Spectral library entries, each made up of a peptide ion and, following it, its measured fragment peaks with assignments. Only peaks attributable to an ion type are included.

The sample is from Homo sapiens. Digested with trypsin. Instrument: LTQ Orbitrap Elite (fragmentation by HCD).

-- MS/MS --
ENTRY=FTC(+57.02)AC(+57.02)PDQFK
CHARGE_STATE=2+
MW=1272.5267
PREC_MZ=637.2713
# Ion m/z  abundance  ion
120.081  85  immonium F
129.102  12  y1-H2O
130.086  10  y1-NH3
133.043  48  immonium C(cam)
147.112  19  y1
204.080  17  int. C(+57.02)A-CO
213.087  4  int. PD
221.128  51  a2
231.114  12  b2-H2O
232.074  15  int. C(+57.02)A
234.090  3  int. TC(+57.02)-CO
249.125  14  b2
262.085  12  int. TC(+57.02)
294.182  12  y2
333.123  7  int. TC(+57.02)A
341.145  24  int. PDQ
373.116  4  int. C(+57.02)PD
391.143  21  b3-H2O
392.102  19  int. C(+57.02)AC(+57.02)
397.677  5  y6^2+
404.228  9  y3-H2O
405.212  14  y3-NH3
409.151  6  b3
422.239  13  y3
480.189  3  b4
488.212  9  int. PDQF
501.176  9  int. C(+57.02)PDQ
513.211  6  y8^2+
537.270  9  y4
616.309  6  y5-H2O
617.298  5  y5-NH3
634.319  100  y5
776.337  5  y6-H2O
777.326  11  y6-NH3
794.349  49  y6
865.386  53  y7
1008.391  5  y8-NH3
1025.417  47  y8
1126.467  10  y9
Confidence: confident, 99%

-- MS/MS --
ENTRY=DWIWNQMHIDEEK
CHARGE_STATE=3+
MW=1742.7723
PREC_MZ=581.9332
# Ion m/z  abundance  ion
129.102  27  y1-H2O
130.086  18  y1-NH3
147.112  22  y1
159.091  62  immonium W
258.144  13  y2-H2O
274.118  100  a2
276.156  10  y2
284.102  30  b2-H2O
302.113  62  b2
520.222  22  y4
572.257  18  y9^2+
633.311  12  y5
656.781  19  y10-NH3^2+
665.297  17  y10^2+
770.369  25  y6
825.375  17  b6-H2O
1143.504  14  y9
1144.498  14  y9 isotope
Confidence: confident, 99%